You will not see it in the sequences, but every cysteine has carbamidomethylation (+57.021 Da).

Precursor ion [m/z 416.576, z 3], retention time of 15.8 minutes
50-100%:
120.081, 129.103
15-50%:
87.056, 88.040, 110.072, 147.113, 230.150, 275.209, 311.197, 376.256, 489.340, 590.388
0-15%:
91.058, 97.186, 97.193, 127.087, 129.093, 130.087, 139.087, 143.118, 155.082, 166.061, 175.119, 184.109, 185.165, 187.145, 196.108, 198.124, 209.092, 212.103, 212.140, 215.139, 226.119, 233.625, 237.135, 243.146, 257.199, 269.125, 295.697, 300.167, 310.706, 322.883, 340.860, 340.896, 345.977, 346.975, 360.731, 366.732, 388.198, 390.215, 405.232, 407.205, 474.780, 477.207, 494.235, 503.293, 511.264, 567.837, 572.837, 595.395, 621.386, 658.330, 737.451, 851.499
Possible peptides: {"NKGPNFTITKK": "99%"}
Chemical formula: C56H94N16O16
Explained intensity: 70%
Bonds covered: 9 of 10
Annotated peaks: 120.081 is immonium F, 129.103 is y1-H2O, 376.256 is y3, 230.150 is int(TK), 147.113 is y1, 489.340 is y4, 87.056 is a1, 275.209 is y2, 590.388 is y5, 187.145 is int(TI-CO), 130.087 is y1-NH3, 226.119 is b2-NH3, 511.264 is b5, 184.109 is int(PN-CO), 494.235 is b5-NH3, 127.087 is int(GP-CO), 215.139 is int(TI), 243.146 is b2, 503.293 is y9 2+, 737.451 is y6, 300.167 is b3, 658.330 is b6, 212.103 is int(PN), 269.125 is int(GPN), 212.140 is int(TK-H2O), 257.199 is y2-H2O, 474.780 is y8 2+, 295.697 is y5 2+, 155.082 is int(GP), 851.499 is y7

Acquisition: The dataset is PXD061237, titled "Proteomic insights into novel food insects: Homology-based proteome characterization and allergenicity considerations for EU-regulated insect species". Digest: trypsin. Source instrument: Q Exactive HF.